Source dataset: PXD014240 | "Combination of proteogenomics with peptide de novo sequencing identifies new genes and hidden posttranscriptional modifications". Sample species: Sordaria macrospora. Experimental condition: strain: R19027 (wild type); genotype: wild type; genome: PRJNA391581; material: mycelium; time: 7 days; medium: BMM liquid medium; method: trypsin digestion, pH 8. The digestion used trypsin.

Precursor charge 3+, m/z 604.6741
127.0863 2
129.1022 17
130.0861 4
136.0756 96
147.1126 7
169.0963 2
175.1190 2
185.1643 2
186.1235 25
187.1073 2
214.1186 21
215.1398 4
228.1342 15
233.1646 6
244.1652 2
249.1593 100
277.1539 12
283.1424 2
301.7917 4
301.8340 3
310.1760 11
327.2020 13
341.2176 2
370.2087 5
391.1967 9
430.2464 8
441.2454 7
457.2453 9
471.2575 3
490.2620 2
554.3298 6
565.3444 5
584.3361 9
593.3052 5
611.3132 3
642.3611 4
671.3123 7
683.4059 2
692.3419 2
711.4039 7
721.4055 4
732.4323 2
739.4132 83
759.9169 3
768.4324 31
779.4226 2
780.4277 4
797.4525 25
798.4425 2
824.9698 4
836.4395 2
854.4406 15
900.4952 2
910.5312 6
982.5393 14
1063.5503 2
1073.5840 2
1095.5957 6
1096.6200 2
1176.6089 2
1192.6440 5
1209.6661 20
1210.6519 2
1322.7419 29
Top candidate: YINVINLKDPGKFYK (firm)
Modified residues: none
Elemental formula: C87H134N20O22
Matched intensity: 83%
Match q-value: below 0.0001
Protein: Poly(A)+ RNA export protein (SMACR_05598, A0A8S8ZHL0)
Residues: 183-197
Species: Sordaria macrospora
Assigned peaks: {"129.10": "y1-H2O", "130.09": "y1-NH3", "136.08": "Y immonium", "147.11": "y1", "186.12": "GK internal", "214.12": "NV internal", "228.13": "IN internal", "249.16": "a2", "277.15": "b2", "310.18": "y2", "327.20": "INV internal", "341.22": "INL internal", "370.21": "y6++", "391.20": "b3", "430.25": "PGKF internal", "441.25": "NVIN internal", "457.25": "y3", "471.26": "NLKD internal", "490.26": "b4", "593.31": "PGKFY internal", "642.36": "y5", "711.40": "y12++", "739.41": "y6", "759.92": "y13-NH3++", "768.43": "y13++", "824.97": "y14++", "836.44": "y7-H2O", "854.44": "y7", "982.54": "y8", "1073.58": "b9", "1192.64": "y10-NH3", "1209.67": "y10", "1210.65": "b11-NH3", "1322.74": "y11"}